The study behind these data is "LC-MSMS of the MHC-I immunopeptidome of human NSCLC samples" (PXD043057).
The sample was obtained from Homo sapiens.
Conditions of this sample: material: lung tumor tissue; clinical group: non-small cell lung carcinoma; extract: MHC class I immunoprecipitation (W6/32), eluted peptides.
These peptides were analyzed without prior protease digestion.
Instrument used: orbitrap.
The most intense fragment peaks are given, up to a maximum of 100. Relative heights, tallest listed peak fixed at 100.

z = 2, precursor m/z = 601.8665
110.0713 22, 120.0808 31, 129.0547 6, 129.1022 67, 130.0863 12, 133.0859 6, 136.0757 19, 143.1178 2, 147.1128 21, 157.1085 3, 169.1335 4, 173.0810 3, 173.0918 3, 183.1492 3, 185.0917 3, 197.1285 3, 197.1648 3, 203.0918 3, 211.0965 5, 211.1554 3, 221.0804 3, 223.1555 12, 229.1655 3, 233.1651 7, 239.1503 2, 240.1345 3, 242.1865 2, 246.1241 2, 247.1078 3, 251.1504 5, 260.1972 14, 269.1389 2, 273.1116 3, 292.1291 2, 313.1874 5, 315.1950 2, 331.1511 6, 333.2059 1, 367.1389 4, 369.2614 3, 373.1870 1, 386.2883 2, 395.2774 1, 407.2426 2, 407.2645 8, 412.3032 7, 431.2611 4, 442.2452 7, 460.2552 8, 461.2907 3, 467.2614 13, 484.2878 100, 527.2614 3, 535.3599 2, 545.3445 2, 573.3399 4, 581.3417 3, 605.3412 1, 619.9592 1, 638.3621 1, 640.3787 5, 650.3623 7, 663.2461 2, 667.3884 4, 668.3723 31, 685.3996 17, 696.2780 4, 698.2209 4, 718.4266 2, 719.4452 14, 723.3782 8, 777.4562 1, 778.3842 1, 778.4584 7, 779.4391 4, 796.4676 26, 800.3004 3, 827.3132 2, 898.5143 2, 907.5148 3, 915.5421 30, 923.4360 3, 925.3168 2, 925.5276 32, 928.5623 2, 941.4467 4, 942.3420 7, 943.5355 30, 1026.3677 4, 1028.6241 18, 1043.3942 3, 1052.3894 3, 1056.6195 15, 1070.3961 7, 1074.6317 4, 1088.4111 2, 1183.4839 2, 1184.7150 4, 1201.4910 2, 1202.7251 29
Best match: RVLDPSKFLK
Probability: 0.99
Mods: none | Calculated monoisotopic mass: 1201.7183 Da | Precursor mass error: +0.1 ppm | Bonds covered: 7 of 9 | Taxon: Homo sapiens | Precursor neutral mass: 1201.718 Da | Order taken from the database: R1-L3
Peaks accounted for: 147.1128: y1; 260.1972: y2; 407.2645: y3; 535.3599: y4; 719.4452: y6; 369.2614: b3; 484.2878: b4; 581.3417: b5; 668.3723: b6; 796.4676: b7; 943.5355: b8; 1056.6195: b9; 129.1022: y1-18; 130.0863: y1-17; 242.1865: y2-18; 239.1503: b2-17; 467.2614: b4-17; 650.3623: b6-18; 778.4584: b7-18; 779.4391: b7-17; 925.5276: b8-18; 640.3787: a6; 915.5421: a8; 1028.6241: a9; 1202.7251: parent; 185.0917: int(PS); 313.1874: int(PSK); 460.2552: int(PSKF); 573.3399: int(PSKFL); 120.0808: imm(F)